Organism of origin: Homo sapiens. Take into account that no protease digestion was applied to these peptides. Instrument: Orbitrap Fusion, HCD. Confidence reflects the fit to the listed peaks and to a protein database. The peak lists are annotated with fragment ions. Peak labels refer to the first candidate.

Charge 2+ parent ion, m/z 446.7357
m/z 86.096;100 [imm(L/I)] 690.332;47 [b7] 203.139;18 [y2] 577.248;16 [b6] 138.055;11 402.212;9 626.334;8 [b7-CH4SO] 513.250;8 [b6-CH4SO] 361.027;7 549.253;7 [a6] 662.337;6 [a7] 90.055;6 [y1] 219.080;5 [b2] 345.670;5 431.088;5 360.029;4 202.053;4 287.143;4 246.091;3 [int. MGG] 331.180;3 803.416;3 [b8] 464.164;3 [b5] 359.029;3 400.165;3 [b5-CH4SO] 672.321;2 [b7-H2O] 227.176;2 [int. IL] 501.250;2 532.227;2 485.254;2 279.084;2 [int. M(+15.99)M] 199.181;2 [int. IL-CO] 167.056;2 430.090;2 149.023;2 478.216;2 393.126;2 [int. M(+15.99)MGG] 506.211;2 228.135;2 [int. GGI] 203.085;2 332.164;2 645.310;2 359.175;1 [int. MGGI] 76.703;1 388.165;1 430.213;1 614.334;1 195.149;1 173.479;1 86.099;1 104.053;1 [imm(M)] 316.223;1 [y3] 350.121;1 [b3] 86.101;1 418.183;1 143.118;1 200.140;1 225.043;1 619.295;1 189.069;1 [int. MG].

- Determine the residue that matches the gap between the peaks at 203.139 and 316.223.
  A residue mass of 113.084, that of leucine or isoleucine (L/I), matches the observed gap of 113.084.

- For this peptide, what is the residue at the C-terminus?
  Alanine (A).

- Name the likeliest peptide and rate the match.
  AM(+15.99)MGGILLA, high; alternatively AMM(+15.99)GGILLA, very low

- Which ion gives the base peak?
  m/z 86.096 is labelled imm(L/I), which refers to the immonium ion of leucine or isoleucine.

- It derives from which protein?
  Mitochondrial import inner membrane translocase subunit Tim17-B (TIMM17B, O60830), residues 116 to 124.

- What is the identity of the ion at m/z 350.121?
  Ion b3 is the peak at m/z 350.121: the first 3 residues (AMM), charge 1+.